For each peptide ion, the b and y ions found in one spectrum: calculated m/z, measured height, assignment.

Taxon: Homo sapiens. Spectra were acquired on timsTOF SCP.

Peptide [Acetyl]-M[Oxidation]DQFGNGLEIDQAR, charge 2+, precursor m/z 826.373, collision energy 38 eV
602.33: 5986 [y5]
731.37: 9706 [y6]
844.45: 9999 [y7]
901.47: 4453 [y8]
1163.50: 3357 [b10]

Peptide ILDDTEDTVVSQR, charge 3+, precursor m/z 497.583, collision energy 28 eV
303.18: 5854 [y2]
390.21: 3069 [y3]
457.23: 3977 [b4]
467.24: 7729 [y8²⁺]
489.28: 9999 [y4]
558.28: 4772 [b5]
588.35: 5966 [y5]
687.32: 3239 [b6]
689.39: 3579 [y6]
802.35: 3921 [b7]
804.42: 5341 [y7]
903.39: 3239 [b8]

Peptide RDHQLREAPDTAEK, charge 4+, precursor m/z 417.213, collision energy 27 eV
272.14: 2925 [b2]
276.16: 4763 [y2]
347.19: 3820 [y3]
448.24: 2358 [y4]
468.24: 9999 [b7²⁺]
503.76: 6933 [b8²⁺]
508.75: 472 [y9²⁺]
537.25: 944 [b4]
609.80: 4670 [b10²⁺]
629.33: 5424 [y11²⁺]
660.32: 2688 [y6]
660.33: 5048 [b11²⁺]

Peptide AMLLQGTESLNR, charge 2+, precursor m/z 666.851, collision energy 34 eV
316.17: 6630 [b3]
402.25: 5000 [y3]
429.25: 4130 [b4]
489.28: 5380 [y4]
557.31: 543 [b5]
614.33: 9999 [b6]
618.32: 3803 [y5]
715.38: 2391 [b7]
719.37: 4348 [y6]
776.39: 4455 [y7]
904.45: 4455 [y8]
1017.53: 2119 [y9]
1044.54: 3967 [b10]
1130.62: 1087 [y10]

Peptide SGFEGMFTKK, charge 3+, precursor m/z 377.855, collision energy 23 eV
376.26: 6625 [y3]
494.25: 9999 [y8²⁺]
522.76: 6303 [y9²⁺]
523.32: 5097 [y4]
654.36: 1338 [y5]
711.39: 4267 [y6]
840.43: 8979 [y7]

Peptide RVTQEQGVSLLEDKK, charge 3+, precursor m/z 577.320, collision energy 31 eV
307.67: 8363 [b5²⁺]
357.22: 1817 [b3]
390.23: 5517 [y3]
400.21: 7695 [b7²⁺]
416.74: 4606 [y7²⁺]
485.28: 9999 [b4]
493.26: 5756 [b9²⁺]
519.28: 8241 [y4]
614.33: 8544 [b5]
632.36: 5273 [y5]
742.38: 5820 [b6]
745.45: 7514 [y6]
787.43: 3091 [y14²⁺]
799.41: 6547 [b7]
832.48: 7270 [y7]
898.47: 4726 [b8]
931.55: 1333 [y8]
985.51: 3757 [b9]
988.57: 3213 [y9]

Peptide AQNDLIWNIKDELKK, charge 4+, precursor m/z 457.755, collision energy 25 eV
429.17: 900 [b4]
494.30: 9999 [y8²⁺]
517.33: 5000 [y4]
542.26: 7797 [b5]
587.33: 9301 [y9²⁺]
632.36: 8197 [y5]
643.88: 9101 [y10²⁺]
655.34: 9901 [b6]
757.93: 4499 [y12²⁺]
760.46: 9701 [y6]
873.54: 7997 [y7]